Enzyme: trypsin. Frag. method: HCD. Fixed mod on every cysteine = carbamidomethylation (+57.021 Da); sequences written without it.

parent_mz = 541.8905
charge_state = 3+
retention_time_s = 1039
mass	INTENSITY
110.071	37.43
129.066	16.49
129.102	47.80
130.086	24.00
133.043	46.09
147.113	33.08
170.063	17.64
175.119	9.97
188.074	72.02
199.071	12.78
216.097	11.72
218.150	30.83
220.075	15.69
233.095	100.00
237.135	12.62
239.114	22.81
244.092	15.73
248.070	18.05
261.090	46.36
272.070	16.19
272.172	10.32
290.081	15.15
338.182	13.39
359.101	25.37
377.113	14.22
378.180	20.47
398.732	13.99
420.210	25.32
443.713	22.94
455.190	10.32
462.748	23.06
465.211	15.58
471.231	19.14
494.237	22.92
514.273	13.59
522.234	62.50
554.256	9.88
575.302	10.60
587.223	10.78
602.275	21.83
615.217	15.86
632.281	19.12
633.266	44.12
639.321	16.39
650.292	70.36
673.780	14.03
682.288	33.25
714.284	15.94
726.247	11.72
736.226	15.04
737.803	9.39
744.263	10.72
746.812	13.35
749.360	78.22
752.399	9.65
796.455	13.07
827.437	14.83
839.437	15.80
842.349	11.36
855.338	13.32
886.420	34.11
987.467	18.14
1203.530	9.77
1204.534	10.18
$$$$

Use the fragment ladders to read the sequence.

Precursor at m/z 541.8905 and 3+, hence neutral mass 1622.650 Da.

From the C-terminus, the y series, with water plus one proton (19.018) as its origin:
y1 147.113: +128.095 = K
y2 218.150: +71.037 = A
y3 378.180: +160.030 = C(+57.02)
y4 465.211: +87.031 = S
y5 522.234: +57.023 = G
y6 650.292: +128.058 = Q
y7 749.360: +99.068 = V
y8 886.420: +137.060 = H
y9 987.467: +101.047 = T
y11 1203.530: +216.063 = possibly D + T, or E + S (order not shown)
MH+ minus the last y ion: 420.13 = a gap of unknown composition

These singly charged ions give only part of the sequence: [gap 420.13][gap 216.063]THVQGSCAK.

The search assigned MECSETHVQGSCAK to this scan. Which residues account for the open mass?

The gap of 420.13 is MEC(cam), calculated 420.114.
The gap of 216.063 is SE, calculated 216.075.
Calculated mass 1622.649 Da; observed 1622.650 Da.

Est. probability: 99%
Fragment ions: 147.113 y1, 218.150 y2, 378.180 y3, 465.211 y4, 522.234 y5, 650.292 y6, 749.360 y7, 886.420 y8, 443.713 y8^2, 987.467 y9, 494.237 y9^2, 1203.530 y11, 602.275 y11^2, 682.288 y12^2, 746.812 y13^2, 261.090 b2, 129.102 y1-H2O, 130.086 y1-NH3, 632.281 y6-H2O, 633.266 y6-NH3, 673.780 y12-NH3^2, 737.803 y13-H2O^2, 233.095 a2, 220.075 internal CS-CO, 237.135 internal HV, 239.114 internal TH, 248.070 internal CS, 272.070 internal EC-H2O, 290.081 internal EC, 338.182 internal THV, 359.101 internal ECS-H2O, 377.113 internal ECS, 455.190 internal SETH, 110.071 imm(H), 133.043 imm(C(cam)), 1204.534 y11 M+1